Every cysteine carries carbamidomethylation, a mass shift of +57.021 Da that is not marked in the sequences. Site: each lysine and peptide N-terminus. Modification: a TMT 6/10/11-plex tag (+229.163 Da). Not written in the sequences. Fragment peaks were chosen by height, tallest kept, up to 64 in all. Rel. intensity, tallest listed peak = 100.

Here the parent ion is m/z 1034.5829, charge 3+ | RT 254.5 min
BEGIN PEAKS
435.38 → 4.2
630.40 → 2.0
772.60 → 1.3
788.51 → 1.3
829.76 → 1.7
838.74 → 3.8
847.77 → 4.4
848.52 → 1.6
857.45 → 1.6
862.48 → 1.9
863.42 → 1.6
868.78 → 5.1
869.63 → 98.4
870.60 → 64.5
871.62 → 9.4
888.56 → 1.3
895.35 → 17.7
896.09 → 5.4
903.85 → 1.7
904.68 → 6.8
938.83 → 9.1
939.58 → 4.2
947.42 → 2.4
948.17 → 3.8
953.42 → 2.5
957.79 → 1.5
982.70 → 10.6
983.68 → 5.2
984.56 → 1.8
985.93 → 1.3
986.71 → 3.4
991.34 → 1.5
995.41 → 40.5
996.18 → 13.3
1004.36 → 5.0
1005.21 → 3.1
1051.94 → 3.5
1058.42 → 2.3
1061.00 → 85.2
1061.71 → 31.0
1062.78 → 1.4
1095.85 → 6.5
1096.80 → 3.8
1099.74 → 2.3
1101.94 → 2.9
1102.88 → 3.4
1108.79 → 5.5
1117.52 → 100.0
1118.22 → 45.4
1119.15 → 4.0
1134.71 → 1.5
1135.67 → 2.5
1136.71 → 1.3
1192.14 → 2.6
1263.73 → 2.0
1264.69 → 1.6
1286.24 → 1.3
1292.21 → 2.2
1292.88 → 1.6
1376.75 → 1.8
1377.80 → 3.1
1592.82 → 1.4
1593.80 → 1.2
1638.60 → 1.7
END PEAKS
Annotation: [(869.63, "y6+"), (435.38, "y6++"), (982.70, "y7+"), (1095.85, "y8+"), (1592.82, "b13+"), (847.77, "b14++"), (947.42, "b16++"), (1004.36, "b17++"), (1061.00, "b18++"), (1117.52, "b19++"), (895.35, "b15-H2O++"), (938.83, "b16-H2O++"), (995.41, "b17-H2O++"), (870.60, "y6+ 13C"), (983.68, "y7+ 13C"), (1096.80, "y8+ 13C"), (1593.80, "b13+ 13C")]
Potential peptides:
* SSLLCASDAELSETLSLLLPPTVVK (99%)
Precursor mass error: -2.5 ppm
Share of listed intensity explained: 69%
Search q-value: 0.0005
Residues whose order the peaks leave open: S1-E13, L15-S16, P20-K25

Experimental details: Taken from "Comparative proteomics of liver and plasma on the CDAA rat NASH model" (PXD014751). Taxonomy: Rattus norvegicus. Conditions of this sample: strain: Han Wistar (RjHan:WI); time: 12 weeks on diet; diet: CDAA and CSAA animals mixed in one TMT plex. Enzyme: trypsin. Instrument: Orbitrap Fusion Lumos, CID. MS2 resolution: low (0.5 m/z tolerance).